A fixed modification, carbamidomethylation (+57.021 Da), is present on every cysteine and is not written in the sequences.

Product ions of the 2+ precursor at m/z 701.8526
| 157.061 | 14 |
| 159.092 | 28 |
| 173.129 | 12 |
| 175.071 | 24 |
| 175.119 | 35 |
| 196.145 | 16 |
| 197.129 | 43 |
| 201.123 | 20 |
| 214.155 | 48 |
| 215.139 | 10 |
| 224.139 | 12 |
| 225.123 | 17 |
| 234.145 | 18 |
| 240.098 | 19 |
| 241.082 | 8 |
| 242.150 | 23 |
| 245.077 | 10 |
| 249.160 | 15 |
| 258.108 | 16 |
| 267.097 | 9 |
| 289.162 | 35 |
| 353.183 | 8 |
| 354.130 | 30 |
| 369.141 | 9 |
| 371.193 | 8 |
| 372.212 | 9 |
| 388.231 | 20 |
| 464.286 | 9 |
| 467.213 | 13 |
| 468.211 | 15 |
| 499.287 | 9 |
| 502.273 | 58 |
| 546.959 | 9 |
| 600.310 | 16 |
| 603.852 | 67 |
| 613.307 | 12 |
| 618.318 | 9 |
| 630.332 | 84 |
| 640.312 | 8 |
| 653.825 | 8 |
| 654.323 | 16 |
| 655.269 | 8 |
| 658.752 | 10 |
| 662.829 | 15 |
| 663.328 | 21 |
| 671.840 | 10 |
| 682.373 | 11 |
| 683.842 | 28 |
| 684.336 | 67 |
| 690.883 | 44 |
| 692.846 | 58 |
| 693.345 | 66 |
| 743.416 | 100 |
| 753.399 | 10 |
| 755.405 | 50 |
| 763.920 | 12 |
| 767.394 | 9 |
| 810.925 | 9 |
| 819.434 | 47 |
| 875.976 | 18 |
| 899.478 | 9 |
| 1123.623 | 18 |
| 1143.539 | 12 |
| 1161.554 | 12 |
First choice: unidentified
Observed mass: 1401.691 Da

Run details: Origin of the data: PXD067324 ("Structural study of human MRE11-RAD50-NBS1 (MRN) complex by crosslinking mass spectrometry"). The sample derives from Homo sapiens. Conditions of this sample: material: purified recombinant MRN complex with ATM and DNA; strain: Expi293F (expression host); treatment: BS3 crosslinking with 80 bp dsDNA, ATP and ATM; extract: in-gel trypsin digest. Protease: trypsin. Instrument | Orbitrap Exploris 480. Processing: isotope clusters collapsed and converted to charge 1; other peaks left as measured.